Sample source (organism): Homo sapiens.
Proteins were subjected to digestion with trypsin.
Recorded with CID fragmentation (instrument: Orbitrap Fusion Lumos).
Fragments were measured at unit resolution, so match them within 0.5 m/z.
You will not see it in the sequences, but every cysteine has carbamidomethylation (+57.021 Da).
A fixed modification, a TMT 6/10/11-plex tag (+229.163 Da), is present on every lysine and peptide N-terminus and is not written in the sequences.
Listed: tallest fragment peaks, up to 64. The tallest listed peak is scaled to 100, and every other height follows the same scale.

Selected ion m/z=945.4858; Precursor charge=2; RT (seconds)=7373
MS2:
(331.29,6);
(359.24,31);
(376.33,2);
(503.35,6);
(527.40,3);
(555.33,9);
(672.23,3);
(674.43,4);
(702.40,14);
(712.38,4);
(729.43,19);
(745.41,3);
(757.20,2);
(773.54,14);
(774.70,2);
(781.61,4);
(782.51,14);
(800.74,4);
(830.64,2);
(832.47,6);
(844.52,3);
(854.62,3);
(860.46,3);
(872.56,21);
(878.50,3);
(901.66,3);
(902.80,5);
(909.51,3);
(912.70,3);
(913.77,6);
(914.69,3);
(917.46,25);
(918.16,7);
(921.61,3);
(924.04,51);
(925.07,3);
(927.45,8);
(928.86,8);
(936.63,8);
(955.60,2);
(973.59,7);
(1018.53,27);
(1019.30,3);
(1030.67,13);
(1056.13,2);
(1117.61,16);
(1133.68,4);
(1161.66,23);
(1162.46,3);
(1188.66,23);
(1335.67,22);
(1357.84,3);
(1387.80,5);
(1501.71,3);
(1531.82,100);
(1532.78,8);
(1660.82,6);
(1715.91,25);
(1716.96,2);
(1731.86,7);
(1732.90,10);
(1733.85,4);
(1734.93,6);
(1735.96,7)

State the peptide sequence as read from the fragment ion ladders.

At charge 2+, a precursor m/z of 945.4858 gives a neutral mass of 1888.957 Da.

The y ladder begins at 19.018 (water plus a proton) and is read from the C-terminus:
y ion 503.35: +484.33 = an unread stretch
y ion 729.43: +226.08 = a gap that fits E + P, or L/I + L/I (order open)
y ion 860.46: +131.03 = M
y ion 917.46: +57.00 = G
y ion 1018.53: +101.07 = T
y ion 1117.61: +99.08 = V
y ion 1188.66: +71.05 = A
y ion 1335.67: +147.01 = F
y ion 1531.82: +196.15 = a gap that fits P + V (order open)
MH+ exceeds the last y ion by 358.14, corresponding to E with the terminal +229.16

b ions read from the N-terminal end; the starting point is a proton (1.007):
b1 359.24: +358.23 = E with the terminal +229.16
b3 555.33: +196.09 = a gap that fits P + V (order open)
b4 702.40: +147.07 = F
b5 773.54: +71.14 = A
b6 872.56: +99.02 = V
b7 973.59: +101.03 = T
b8 1030.67: +57.08 = G
b9 1161.66: +130.99 = M
b11 1387.80: +226.14 = a gap that fits E + P, or L/I + L/I (order open)
b12 1501.71: +113.91 = N
b14 1715.91: +214.20 = a gap that fits D + V, or L/I + T (order open)
Subtracting water and the last b ion from MH+: 156.04 = R

So far the sequence reads E[gap 196.09]FAVTGM[gap 226.14]N[gap 214.20]R, with masses in place of the unread parts.

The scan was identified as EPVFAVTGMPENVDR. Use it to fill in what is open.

196.09 Da is PV, whose residues add up to 196.121.
226.14 Da is PE, whose residues add up to 226.095.
214.20 Da is VD, whose residues add up to 214.095.
Calculated mass 1888.956 Da; observed 1888.957 Da.

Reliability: very strong
Annotation:
503.35  y4+
729.43  y6+
860.46  y7+
917.46  y8+
1018.53  y9+
1117.61  y10+
1188.66  y11+
1335.67  y12+
1531.82  y14+
359.24  b1+
555.33  b3+
702.40  b4+
773.54  b5+
872.56  b6+
973.59  b7+
1030.67  b8+
1161.66  b9+
1387.80  b11+
1501.71  b12+
1715.91  b14+
712.38  y6-NH3+
854.62  b6-H2O+
955.60  b7-H2O+
331.29  a1+
527.40  a3+
674.43  a4+
745.41  a5+
844.52  a6+
1133.68  a9+
936.63  prec-H2O++
774.70  b5+ M+1
1162.46  b9+ M+1
1532.78  y14+ M+1
1716.96  b14+ M+1